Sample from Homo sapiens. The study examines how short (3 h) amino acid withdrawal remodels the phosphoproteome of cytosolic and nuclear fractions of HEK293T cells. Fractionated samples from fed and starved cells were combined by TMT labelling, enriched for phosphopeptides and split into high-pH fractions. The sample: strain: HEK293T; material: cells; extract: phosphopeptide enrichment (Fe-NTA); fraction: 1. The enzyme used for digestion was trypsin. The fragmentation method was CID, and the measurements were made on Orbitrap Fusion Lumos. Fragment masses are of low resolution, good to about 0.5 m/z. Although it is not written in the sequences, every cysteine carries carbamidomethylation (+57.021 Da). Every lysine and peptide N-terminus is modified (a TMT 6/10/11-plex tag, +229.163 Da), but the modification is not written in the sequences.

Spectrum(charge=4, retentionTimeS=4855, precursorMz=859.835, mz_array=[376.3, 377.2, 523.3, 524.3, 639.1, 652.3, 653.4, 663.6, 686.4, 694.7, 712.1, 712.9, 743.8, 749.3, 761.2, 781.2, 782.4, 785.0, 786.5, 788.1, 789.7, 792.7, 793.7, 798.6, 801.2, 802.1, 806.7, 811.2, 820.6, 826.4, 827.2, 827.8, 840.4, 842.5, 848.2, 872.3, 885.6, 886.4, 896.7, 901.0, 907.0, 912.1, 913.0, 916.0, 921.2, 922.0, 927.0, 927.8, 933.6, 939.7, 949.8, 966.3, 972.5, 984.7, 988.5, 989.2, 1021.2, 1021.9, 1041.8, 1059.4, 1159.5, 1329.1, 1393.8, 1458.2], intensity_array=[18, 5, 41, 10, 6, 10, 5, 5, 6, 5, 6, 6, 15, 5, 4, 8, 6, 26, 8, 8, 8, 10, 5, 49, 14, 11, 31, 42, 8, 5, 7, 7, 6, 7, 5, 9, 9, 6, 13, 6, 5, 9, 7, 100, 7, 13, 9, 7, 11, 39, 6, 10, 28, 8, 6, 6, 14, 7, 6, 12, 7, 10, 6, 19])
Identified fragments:
376.3: y1 +K
523.3: y2 +F
652.3: y3 +E
798.6: y11^2
927.0: y14^2 +DAA
984.7: y15^2 +D
1059.4: b7
885.6: b13^2
949.8: b15^2 +AG
749.3: y11-98^2
785.0: y12-98^2
820.6: y13-98^2
743.8: b11-98^2
801.2: b12-98^2
872.3: b14-98^2
901.0: b15-98^2
377.2: y1 M+1
524.3: y2 M+1
653.4: y3 M+1
Possible identities:
  VDS(+79.97)EGDFS(+79.97)ENDDAAGDFRS(+79.97)GDEEFK (fairly high)
Mods: phosphorylation on S3, phosphorylation on S8 and phosphorylation on S19
Elemental formula: C129[13C]8H203N32[15N]2O63P3
Calculated mass: 3435.3148 Da
Intensity explained: 33%
Cleavages seen: 9 of 24
From protein: A-kinase anchor protein 8 (AKAP8, O43823)
Stretches of unproven order: V1-F7, S8-N10, D12-A13, D16-E22